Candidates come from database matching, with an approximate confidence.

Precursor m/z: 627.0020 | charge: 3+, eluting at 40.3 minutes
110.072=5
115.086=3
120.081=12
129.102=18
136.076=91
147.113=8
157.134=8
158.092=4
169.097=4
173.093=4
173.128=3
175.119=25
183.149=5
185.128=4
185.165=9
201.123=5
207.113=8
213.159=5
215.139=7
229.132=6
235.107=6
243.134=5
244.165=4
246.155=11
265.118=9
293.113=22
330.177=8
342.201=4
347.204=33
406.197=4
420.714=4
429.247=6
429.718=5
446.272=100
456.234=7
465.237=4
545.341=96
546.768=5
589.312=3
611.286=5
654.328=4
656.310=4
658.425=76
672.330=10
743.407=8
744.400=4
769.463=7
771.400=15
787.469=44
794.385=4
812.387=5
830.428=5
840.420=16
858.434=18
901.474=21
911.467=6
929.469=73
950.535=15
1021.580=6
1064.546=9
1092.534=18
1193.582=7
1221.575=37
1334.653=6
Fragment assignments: 446.272 y4; 545.341 y5; 136.076 imm. Y; 658.425 y6; 929.469 b9; 787.469 y7; 1221.575 b11; 347.204 y3; 175.119 y1; 293.113 int. YE; 901.474 a9; 1092.534 b10; 858.434 b8; 840.420 b8-H2O; 950.535 y8; 771.400 b7; 246.155 y2; 672.330 b6; 265.118 int. YE-CO; 185.165 int. LV-CO; 743.407 a7; 207.113 int. AY-CO; 330.177 y3-NH3; 157.134 a2; 1193.582 a11; 456.234 b9-H2O(2+); 215.139 int. EL-CO; 769.463 y7-H2O; 1021.580 y9; 235.107 int. AY; 229.132 y2-NH3; 1334.653 b12; 429.247 y4-NH3; 911.467 b9-H2O; 213.159 int. LV; 611.286 b11(2+); 429.718 b8(2+); 243.134 int. EL; 546.768 b10(2+); 201.123 int. VT; 465.237 b9(2+); 173.093 int. TA; 158.092 y1-NH3; 420.714 b8-H2O(2+); 185.128 b2; 406.197 int. YEL; 342.201 int. ELV; 654.328 b6-H2O; 173.128 int. VT-CO
Putative IDs:
1. ALDRESVSAYELVVTAR (confidence 0.99)
PTMs: none | Molecular formula: C81H135N23O28 | Precursor mass error: -0.3 ppm | Share of listed intensity explained: 91% | Backbone bonds with an ion: 12 of 16 | Precursor neutral mass: 1877.984 Da

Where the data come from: Fragmentation: HCD. Source: synthetic peptides.